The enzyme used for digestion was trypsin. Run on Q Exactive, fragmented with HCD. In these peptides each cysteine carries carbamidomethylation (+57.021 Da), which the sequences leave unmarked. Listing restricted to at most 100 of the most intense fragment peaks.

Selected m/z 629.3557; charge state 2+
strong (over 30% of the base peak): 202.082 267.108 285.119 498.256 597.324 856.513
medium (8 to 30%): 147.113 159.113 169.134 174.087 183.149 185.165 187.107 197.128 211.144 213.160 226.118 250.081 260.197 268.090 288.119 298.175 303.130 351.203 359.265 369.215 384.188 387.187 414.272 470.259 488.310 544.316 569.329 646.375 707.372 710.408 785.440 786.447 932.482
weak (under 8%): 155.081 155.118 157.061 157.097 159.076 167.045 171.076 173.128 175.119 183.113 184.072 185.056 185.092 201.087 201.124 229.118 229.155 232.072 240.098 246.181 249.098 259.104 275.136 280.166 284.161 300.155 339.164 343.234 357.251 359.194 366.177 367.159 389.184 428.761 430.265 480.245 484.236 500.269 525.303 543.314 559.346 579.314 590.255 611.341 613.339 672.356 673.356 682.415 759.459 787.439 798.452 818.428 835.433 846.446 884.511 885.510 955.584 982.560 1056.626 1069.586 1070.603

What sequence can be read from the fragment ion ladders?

Since the precursor at m/z 629.3557 has charge 2+, its neutral mass is 1256.697 Da.

From the C-terminus, the y series, with water plus one proton (19.018) as its origin:
y1 147.113: +128.095 = K
y2 260.197: +113.084 = L/I
y3 359.265: +99.068 = V
y4 488.310: +129.045 = E
y5 559.346: +71.036 = A
y6 646.375: +87.029 = S
y7 759.459: +113.084 = L/I
y8 856.513: +97.054 = P
y9 955.584: +99.071 = V
y10 1056.626: +101.042 = T
Remainder from the last y ion to MH+: 201.08 = tentatively N + S, order unknown

b series, reading in from the N-terminus, initial value a proton (1.007):
b2 202.082: +201.075 = tentatively N + S, order unknown
b3 303.130: +101.048 = T

Result: [201.075 Da]TVPLSAEVLK, incomplete where a mass is shown. L is written for L/I.

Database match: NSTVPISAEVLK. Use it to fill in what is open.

The gap of 201.075 is NS, calculated 201.075.
Peptide mass: 1256.698 Da (calculated).

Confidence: 0.99
Assignments: 147.113 -> y1, 174.087 -> a2, 184.072 -> b2-H2O, 185.056 -> b2-NH3, 202.082 -> b2, 260.197 -> y2, 275.136 -> a3, 280.166 -> internal-TVP-H2O, 285.119 -> b3-H2O, 288.119 -> internal-SAE, 298.175 -> internal-TVP, 300.155 -> internal-AEV, 303.130 -> b3, 359.265 -> y3, 369.215 -> internal-PISA, 384.188 -> b4-H2O, 387.187 -> internal-SAEV, 428.761 -> y8²⁺, 488.310 -> y4, 498.256 -> internal-PISAE, 559.346 -> y5, 597.324 -> internal-PISAEV, 646.375 -> y6, 759.459 -> y7, 856.513 -> y8, 955.584 -> y9, 1056.626 -> y10